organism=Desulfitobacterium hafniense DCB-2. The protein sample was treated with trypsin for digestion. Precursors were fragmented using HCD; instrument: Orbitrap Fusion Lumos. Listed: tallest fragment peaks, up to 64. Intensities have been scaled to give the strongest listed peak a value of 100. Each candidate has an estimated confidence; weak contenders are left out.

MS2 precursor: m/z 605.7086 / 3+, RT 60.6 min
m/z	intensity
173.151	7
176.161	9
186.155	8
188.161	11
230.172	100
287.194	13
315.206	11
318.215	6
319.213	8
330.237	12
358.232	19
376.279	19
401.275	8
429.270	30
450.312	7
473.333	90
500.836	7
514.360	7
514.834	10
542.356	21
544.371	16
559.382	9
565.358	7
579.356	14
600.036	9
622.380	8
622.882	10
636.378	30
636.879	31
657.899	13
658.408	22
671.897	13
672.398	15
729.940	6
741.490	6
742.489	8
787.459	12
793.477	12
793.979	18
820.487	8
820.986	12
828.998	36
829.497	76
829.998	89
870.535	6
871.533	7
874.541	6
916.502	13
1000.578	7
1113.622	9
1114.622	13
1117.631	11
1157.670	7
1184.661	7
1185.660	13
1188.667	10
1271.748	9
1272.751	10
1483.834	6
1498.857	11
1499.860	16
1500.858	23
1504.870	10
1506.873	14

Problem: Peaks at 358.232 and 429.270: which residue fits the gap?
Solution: The gap is 71.038, which matches alanine (A), residue mass 71.037.

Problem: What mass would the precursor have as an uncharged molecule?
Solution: The value is 1814.104 Da, the product of (m/z − 1.00728) and 3.

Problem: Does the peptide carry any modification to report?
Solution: Yes. On the peptide: a TMT 6/10/11-plex tag on the N-terminus, a TMT 6/10/11-plex tag on K5 and a TMT 6/10/11-plex tag on K11.

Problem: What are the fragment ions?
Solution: 230.172 (intact tag), 473.333 (y2), 636.879 (b8^2 isotope), 429.270 (b3), 636.378 (b8^2), 542.356 (b4), 358.232 (b2), 376.279 (y1), 544.371 (y3), 672.398 (b9^2 isotope), 579.356 (b7^2), 287.194 (b1), 916.502 (y6), 671.897 (b9^2), 330.237 (a2), 787.459 (y5), 514.834 (b6^2), 1272.751 (b8 isotope), 1271.748 (b8), 600.036 (precursor-NH3^3), 401.275 (a3), 514.360 (a4), 450.312 (b5^2)

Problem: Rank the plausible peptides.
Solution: [TMT6plex]-GAALK[TMT6plex]EENAPK[TMT6plex] (99%)

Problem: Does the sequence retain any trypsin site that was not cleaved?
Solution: The peptide has 1, after K5.